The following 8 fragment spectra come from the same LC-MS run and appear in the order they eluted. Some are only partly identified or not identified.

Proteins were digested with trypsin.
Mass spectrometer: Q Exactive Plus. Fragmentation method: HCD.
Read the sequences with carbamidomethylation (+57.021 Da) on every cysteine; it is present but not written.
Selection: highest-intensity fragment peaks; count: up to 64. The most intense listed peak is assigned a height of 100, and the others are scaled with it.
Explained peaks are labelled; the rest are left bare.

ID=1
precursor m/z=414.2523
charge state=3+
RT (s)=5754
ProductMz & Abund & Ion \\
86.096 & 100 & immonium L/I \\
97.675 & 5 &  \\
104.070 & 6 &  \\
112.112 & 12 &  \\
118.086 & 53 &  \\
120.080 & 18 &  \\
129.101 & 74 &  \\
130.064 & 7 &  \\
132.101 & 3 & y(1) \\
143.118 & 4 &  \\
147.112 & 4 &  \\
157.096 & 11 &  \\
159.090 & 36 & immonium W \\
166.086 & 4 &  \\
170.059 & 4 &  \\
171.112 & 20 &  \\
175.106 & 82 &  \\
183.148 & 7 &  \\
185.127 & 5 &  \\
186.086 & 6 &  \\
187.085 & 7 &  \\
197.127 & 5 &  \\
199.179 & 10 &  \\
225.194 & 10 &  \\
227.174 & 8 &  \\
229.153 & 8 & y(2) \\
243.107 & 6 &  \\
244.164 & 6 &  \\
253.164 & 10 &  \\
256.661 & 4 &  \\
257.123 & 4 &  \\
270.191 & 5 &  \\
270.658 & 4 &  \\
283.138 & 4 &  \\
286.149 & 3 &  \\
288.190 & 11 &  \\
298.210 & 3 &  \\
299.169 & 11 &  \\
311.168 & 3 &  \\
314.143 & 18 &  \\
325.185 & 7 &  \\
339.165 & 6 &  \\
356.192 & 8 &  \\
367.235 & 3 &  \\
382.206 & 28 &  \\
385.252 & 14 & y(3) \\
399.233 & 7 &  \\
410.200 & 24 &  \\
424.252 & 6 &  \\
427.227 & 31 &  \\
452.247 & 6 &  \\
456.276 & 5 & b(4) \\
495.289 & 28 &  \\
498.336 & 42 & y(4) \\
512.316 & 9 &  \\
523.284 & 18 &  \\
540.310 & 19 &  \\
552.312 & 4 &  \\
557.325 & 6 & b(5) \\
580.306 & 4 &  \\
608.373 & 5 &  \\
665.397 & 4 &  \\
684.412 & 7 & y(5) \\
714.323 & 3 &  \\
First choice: KLVDTWLRPL
ID confidence: 90%
Competing matches: -
Matched intensity: 25% | Specificity: one end was not made by the enzyme

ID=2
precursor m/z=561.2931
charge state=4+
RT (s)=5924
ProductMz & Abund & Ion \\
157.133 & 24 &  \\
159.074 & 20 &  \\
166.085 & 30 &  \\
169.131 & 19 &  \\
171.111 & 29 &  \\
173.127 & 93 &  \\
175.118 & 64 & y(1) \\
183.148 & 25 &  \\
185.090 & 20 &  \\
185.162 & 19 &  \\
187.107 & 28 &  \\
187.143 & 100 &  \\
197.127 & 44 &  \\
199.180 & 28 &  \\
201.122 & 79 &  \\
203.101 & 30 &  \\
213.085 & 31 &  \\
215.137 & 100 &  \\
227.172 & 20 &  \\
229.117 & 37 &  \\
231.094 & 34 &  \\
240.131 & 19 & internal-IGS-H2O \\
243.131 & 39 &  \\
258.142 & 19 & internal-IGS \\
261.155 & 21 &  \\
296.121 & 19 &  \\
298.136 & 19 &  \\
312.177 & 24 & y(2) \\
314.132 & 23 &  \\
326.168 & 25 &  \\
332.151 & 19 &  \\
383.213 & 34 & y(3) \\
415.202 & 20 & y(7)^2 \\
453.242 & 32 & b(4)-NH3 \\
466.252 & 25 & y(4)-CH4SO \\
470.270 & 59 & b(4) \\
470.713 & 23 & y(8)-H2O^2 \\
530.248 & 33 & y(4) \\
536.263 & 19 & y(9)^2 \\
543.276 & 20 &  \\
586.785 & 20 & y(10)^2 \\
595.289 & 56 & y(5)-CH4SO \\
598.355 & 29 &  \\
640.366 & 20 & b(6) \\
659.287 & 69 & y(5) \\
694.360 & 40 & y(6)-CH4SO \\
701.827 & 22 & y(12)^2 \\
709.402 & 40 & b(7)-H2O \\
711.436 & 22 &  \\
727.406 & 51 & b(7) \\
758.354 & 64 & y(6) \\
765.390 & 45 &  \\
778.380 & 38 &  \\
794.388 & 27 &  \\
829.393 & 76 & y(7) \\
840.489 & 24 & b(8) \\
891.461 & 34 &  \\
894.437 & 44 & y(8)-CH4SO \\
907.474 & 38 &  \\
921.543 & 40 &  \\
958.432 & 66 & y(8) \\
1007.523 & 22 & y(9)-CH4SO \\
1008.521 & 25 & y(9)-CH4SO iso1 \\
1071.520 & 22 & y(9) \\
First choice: KVNQIGSLTETLEAVEM[+15.9949]AHR
ID confidence: 99%
Competing matches: -
Matched intensity: 45% | Specificity: one end was not made by the enzyme

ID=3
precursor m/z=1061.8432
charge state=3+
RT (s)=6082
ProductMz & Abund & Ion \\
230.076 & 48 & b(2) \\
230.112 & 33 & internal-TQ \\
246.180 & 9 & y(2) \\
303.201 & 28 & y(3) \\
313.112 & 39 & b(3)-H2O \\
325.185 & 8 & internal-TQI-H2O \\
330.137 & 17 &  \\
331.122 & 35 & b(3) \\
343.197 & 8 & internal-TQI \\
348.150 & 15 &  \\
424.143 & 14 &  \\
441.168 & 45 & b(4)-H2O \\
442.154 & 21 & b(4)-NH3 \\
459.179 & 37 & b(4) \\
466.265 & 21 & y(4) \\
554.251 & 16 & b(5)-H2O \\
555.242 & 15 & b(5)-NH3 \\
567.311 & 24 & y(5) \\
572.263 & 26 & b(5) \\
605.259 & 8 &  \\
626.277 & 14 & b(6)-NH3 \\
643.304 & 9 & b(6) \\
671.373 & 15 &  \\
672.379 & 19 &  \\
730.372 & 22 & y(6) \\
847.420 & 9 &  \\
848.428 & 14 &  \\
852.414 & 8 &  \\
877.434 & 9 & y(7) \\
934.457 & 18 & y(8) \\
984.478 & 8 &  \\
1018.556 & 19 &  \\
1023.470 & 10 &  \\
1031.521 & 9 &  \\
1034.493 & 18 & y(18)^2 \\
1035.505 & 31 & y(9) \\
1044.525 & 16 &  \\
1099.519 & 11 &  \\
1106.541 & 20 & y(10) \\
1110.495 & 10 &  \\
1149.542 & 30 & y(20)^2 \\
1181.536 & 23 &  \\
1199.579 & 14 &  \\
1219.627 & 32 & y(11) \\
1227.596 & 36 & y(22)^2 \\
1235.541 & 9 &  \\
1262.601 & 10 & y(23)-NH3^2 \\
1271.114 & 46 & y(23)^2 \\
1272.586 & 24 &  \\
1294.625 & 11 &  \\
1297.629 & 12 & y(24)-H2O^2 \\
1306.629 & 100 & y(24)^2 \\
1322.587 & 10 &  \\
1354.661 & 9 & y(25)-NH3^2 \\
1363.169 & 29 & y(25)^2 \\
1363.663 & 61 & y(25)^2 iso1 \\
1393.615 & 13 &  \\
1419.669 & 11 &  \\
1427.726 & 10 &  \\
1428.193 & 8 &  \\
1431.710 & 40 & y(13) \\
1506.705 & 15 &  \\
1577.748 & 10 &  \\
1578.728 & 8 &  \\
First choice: NN[+0.9840]TQIASGVTETTYRDPDLATGFYTYGVK
ID confidence: 60%
Competing matches: N[+0.9840]NTQIASGVTETTYRDPDLATGFYTYGVK (prob. 35%)

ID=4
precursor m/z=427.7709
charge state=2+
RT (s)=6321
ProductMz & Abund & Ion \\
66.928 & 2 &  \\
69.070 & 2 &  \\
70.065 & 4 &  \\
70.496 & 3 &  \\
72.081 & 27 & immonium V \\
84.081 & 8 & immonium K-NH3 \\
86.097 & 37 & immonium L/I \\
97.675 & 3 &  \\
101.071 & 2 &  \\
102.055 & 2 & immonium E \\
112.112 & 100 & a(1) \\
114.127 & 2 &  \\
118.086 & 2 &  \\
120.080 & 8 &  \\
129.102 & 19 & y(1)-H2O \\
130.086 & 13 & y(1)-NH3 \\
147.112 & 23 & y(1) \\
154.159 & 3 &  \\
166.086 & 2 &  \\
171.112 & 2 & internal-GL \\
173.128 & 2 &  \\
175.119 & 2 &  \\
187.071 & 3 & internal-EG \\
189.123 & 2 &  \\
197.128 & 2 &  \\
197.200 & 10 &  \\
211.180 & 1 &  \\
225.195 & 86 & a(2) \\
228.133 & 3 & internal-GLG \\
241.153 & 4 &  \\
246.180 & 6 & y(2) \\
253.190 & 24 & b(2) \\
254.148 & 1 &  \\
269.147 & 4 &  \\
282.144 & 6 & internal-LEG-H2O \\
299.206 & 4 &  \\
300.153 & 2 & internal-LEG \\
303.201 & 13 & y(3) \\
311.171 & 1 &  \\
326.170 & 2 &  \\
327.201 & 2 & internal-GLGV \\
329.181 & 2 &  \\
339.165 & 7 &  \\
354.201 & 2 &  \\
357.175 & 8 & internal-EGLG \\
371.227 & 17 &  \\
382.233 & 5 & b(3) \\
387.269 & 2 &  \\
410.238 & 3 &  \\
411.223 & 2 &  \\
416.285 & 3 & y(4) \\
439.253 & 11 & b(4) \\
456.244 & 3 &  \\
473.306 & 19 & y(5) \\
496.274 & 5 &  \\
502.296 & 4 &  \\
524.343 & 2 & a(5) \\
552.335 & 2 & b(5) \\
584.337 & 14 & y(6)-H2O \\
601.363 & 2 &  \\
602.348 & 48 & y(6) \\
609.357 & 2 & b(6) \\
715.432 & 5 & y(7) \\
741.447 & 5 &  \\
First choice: [+26.0157]-ILEGLGVK
ID confidence: 85%
Competing matches: -
Matched intensity: 80%

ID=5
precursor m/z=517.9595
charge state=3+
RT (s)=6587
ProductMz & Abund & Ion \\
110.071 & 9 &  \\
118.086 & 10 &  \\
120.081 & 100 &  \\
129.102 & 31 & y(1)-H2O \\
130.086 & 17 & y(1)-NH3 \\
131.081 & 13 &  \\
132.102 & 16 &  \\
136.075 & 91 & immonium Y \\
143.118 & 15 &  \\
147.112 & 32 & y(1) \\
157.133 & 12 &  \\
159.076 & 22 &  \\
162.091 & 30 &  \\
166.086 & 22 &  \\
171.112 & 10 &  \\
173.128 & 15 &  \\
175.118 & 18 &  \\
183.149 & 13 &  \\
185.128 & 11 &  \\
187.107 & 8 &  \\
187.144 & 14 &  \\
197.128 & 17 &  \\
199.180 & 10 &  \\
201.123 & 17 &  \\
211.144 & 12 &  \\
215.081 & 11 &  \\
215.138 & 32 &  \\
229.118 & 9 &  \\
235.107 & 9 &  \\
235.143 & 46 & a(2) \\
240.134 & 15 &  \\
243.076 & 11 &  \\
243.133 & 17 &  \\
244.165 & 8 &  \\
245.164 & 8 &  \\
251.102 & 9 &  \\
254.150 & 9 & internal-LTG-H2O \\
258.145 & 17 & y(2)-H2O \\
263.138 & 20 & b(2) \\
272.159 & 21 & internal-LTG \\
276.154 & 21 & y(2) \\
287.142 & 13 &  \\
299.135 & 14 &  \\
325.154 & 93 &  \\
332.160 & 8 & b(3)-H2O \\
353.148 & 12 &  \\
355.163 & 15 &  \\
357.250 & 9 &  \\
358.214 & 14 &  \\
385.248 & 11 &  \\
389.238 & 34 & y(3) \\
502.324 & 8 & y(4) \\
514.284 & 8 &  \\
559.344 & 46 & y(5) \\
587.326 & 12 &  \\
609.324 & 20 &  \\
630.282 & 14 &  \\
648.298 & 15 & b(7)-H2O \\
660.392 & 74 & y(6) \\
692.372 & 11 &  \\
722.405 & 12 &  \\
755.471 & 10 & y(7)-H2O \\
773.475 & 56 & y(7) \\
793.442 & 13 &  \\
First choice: VYSAGTSILTGILEK
ID confidence: 99%
Competing matches: -
Matched intensity: 41%

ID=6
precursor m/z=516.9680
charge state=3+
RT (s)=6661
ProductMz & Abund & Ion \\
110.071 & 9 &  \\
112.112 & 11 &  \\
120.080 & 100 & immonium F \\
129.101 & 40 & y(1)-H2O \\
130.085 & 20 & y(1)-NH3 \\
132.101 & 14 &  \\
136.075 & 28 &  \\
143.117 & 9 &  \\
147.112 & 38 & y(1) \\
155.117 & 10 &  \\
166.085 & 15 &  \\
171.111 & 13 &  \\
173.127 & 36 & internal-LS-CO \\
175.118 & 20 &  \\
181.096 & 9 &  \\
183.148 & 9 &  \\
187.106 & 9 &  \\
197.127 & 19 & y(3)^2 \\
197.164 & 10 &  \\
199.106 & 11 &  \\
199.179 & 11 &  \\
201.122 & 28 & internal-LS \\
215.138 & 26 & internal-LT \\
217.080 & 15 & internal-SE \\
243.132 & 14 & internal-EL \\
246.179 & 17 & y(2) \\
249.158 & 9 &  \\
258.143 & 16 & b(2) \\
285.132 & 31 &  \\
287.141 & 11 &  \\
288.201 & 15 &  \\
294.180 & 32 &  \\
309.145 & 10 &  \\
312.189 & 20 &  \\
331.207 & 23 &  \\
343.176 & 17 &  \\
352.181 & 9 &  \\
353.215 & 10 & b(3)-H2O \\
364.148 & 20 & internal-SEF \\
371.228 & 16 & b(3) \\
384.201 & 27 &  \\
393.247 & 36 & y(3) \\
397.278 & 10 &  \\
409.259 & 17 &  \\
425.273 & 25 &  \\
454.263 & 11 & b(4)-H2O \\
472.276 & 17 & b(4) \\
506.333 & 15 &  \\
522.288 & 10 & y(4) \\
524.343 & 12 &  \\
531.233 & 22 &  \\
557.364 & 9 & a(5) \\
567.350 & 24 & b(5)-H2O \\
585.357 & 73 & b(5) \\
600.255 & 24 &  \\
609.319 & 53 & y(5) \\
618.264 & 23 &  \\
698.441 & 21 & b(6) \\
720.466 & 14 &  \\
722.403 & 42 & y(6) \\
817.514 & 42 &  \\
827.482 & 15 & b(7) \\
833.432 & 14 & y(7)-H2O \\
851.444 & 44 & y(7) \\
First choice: KELTLIELSEFVK
ID confidence: 99%
Competing matches: -
Matched intensity: 57% | Specificity: one end was not made by the enzyme

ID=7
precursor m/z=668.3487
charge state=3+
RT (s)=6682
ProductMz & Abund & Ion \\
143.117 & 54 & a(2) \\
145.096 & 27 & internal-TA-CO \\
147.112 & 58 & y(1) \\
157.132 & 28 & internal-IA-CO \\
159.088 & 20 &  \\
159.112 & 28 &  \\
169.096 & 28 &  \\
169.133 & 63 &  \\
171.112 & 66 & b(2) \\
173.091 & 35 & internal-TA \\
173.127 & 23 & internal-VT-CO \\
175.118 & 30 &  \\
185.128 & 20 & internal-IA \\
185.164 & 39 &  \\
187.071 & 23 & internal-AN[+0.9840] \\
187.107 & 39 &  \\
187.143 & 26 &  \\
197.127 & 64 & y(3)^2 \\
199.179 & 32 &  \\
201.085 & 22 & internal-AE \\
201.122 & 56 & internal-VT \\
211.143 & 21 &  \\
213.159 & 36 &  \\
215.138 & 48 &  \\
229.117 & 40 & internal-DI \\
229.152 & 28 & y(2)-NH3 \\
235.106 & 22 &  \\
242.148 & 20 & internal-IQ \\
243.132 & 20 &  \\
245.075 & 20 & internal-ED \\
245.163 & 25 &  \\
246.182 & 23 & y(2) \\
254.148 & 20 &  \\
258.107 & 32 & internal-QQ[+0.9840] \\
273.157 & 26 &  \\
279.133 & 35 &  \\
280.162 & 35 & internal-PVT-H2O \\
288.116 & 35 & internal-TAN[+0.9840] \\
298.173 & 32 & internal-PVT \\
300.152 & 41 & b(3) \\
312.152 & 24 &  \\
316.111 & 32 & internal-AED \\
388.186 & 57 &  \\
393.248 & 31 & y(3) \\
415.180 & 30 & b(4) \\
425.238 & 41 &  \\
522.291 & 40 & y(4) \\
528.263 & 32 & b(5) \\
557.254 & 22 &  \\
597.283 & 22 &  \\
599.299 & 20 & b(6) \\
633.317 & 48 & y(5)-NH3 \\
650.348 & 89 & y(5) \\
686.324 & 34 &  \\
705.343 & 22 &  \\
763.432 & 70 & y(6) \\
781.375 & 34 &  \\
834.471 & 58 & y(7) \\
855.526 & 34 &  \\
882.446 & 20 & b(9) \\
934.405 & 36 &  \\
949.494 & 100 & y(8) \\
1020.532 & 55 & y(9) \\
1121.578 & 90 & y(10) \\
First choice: VAEDIASPVTAN[+0.9840]AIQQ[+0.9840]FVK
ID confidence: 98%
Competing matches: -
Matched intensity: 63%

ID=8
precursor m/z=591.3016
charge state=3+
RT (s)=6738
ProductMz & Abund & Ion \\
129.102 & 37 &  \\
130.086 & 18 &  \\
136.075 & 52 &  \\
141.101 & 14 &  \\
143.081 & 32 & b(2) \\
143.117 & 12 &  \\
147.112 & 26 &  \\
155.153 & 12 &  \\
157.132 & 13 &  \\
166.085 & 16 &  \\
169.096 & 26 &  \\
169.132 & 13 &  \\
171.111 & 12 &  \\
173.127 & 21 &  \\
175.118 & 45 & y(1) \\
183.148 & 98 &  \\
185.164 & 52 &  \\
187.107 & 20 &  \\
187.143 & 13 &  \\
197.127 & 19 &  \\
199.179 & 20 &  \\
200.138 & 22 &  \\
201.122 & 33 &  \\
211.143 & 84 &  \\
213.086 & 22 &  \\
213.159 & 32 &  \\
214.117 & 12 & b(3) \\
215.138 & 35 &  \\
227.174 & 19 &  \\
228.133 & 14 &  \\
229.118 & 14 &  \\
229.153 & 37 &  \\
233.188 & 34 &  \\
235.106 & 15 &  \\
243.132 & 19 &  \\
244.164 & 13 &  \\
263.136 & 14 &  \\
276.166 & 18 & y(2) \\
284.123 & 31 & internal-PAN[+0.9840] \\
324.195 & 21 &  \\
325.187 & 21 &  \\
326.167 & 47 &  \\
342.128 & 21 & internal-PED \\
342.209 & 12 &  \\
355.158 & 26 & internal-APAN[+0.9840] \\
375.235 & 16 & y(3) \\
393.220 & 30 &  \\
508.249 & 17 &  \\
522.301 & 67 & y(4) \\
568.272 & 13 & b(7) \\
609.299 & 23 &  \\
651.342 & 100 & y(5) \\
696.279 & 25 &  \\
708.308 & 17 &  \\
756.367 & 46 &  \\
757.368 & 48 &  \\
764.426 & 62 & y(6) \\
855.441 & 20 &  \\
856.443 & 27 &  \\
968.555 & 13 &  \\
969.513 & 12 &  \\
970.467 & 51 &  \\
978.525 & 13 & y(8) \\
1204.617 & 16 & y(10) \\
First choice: AAAPAN[+0.9840]APEDVIEFVTR
ID confidence: 90%
Competing matches: -
Matched intensity: 26%